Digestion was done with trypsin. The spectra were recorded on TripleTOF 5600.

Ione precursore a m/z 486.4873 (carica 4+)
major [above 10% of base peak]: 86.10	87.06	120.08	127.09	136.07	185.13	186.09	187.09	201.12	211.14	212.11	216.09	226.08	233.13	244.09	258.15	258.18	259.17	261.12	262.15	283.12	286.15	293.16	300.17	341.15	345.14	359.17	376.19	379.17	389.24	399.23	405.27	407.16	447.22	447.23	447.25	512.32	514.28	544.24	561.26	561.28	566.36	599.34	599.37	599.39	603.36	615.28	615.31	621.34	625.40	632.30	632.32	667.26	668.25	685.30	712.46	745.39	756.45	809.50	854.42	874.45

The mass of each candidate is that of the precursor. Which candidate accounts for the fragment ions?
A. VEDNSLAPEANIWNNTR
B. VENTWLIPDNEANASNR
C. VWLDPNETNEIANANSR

C

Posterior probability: 99%
Marked peaks: 286.15: b2; 561.28: y5; 632.30: y6; 86.10: L/I immonium; 376.19: y3; 615.28: y6-NH3; 447.23: y4; 262.15: y2; 359.17: y3-NH3; 258.15: a2; 745.39: y7; 87.06: N immonium; 544.24: y5-NH3; 345.14: internal NET; 399.23: b3; 874.45: y8